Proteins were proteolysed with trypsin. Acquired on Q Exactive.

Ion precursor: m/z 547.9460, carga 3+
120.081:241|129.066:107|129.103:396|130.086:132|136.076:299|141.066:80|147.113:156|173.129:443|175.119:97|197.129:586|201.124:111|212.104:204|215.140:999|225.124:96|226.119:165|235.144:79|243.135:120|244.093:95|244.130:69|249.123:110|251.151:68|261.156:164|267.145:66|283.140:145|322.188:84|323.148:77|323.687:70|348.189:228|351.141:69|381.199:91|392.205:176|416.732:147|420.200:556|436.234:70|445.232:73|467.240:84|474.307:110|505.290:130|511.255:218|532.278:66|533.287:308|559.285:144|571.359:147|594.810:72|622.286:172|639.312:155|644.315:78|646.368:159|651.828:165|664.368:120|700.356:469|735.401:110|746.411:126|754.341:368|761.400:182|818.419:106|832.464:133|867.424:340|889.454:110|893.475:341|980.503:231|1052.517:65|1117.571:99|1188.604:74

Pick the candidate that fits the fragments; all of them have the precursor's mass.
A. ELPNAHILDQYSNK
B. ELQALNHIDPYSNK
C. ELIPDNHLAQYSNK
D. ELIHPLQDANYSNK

A, peptide ELPNAHILDQYSNK. Number of matched b and y ions: 15 for A, 6 for B, 7 for C and 7 for D.

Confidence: high, 99%
Peak labels: [(147.113, "y1"), (261.156, "y2"), (348.189, "y3"), (511.255, "y4"), (639.312, "y5"), (754.341, "y6"), (867.424, "y7"), (980.503, "y8"), (1117.571, "y9"), (559.285, "y9²⁺"), (1188.604, "y10"), (594.810, "y10²⁺"), (651.828, "y11²⁺"), (700.356, "y12²⁺"), (467.240, "y12³⁺"), (243.135, "b2"), (129.103, "y1-H2O"), (130.086, "y1-NH3"), (244.130, "y2-NH3"), (622.286, "y5-NH3"), (225.124, "b2-H2O"), (644.315, "b6-H2O"), (436.234, "b8-NH3²⁺"), (215.140, "a2"), (212.104, "int PN"), (244.093, "int DQ"), (251.151, "int HI"), (283.140, "int PNA"), (322.188, "int AHI"), (323.148, "int NAH"), (420.200, "int PNAH"), (533.287, "int PNAHI"), (646.368, "int PNAHIL"), (136.076, "imm. Y")]